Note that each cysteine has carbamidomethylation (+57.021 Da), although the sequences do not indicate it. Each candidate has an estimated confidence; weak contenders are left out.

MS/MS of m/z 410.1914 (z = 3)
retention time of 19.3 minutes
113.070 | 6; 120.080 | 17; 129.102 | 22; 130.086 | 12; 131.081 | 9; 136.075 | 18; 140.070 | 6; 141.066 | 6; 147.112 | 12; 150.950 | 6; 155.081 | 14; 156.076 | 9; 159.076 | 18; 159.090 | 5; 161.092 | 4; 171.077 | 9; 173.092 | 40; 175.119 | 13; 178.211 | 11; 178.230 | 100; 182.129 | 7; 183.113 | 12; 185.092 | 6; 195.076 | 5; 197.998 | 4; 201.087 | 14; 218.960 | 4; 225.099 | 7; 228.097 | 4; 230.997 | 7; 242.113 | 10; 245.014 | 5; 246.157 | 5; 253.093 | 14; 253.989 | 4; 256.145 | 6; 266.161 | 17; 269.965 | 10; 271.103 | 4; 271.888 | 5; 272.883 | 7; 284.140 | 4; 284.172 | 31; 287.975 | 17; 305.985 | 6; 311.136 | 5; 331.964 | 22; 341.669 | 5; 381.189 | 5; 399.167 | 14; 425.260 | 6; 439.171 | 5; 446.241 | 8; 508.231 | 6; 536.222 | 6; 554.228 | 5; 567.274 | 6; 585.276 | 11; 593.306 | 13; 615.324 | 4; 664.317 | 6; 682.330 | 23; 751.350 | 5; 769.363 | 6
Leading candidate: AETGTSPWDHK (0.99)
Calculated monoisotopic mass: 1227.5520 Da | Precursor error: +0.3 ppm | Explained intensity: 34% | Bond coverage: 6 of 10 | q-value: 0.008 | Precursor neutral mass: 1227.552 Da | Order not shown by the fragments: A1-E2, T3-T5, W8-D9
Marked peaks:
m/z 129.10: y1-H2O+
m/z 130.09: y1-NH3+
m/z 147.11: y1+
m/z 159.09: W immonium
m/z 173.09: a2+
m/z 201.09: b2+
m/z 266.16: y2-H2O+
m/z 284.14: y4-H2O++
m/z 284.17: y2+
m/z 341.67: y5++
m/z 381.19: y3-H2O+
m/z 399.17: internal-PWD
m/z 439.17: internal-WDH
m/z 536.22: internal-PWDH
m/z 585.28: y4+
m/z 664.32: y5-H2O+
m/z 682.33: y5+
m/z 751.35: y6-H2O+
m/z 769.36: y6+

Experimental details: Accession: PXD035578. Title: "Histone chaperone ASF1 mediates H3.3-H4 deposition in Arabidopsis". Sample: Arabidopsis thaliana. The study asks whether the Arabidopsis histone chaperone ASF1 works with the HIRA (H3.3) or CAF-1 (H3.1) deposition pathway. Immunoprecipitation-mass spectrometry of tagged ASF1A and ASF1B from inflorescences identified interacting proteins, alongside genetic, chromatin and transcriptomic analyses of asf1 mutants. Sample details: strain: Col-0; method: IP-MS, 140 min gradient, Orbitrap. Proteins were cut into peptides with trypsin. Fragmented using HCD.